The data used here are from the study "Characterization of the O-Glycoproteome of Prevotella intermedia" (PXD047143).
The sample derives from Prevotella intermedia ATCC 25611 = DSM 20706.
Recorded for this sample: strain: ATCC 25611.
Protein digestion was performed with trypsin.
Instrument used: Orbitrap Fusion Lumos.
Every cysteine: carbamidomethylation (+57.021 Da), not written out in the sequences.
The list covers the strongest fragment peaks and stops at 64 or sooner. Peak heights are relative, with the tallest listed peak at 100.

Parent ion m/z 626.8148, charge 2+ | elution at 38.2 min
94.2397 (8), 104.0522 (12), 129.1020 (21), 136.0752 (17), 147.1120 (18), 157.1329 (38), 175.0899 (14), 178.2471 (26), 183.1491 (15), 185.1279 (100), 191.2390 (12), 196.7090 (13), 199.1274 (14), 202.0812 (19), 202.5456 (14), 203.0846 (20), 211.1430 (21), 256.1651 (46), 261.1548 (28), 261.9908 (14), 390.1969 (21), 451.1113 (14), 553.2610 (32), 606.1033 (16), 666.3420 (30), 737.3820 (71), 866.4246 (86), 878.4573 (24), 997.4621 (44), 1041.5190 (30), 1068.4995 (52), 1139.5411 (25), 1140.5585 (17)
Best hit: LAAMEALYEGGK
Conf.: almost certain
Modified residues: none
Chemical formula: C55H89N13O18S
Calculated monoisotopic mass: 1251.6169 Da
Precursor mass error: -1.5 ppm
Intensity explained: 72%
Bond coverage: 10 of 11
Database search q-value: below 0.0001
Observed mass: 1251.615 Da
Annotation:
- 104.0522: immonium M
- 129.1020: y1-H2O
- 136.0752: immonium Y
- 147.1120: y1
- 157.1329: a2
- 175.0899: internal-AM-CO
- 185.1279: b2
- 203.0846: internal-AM
- 256.1651: b3
- 261.1548: y3
- 390.1969: y4
- 553.2610: y5
- 666.3420: y6
- 737.3820: y7
- 866.4246: y8
- 997.4621: y9
- 1068.4995: y10
- 1139.5411: y11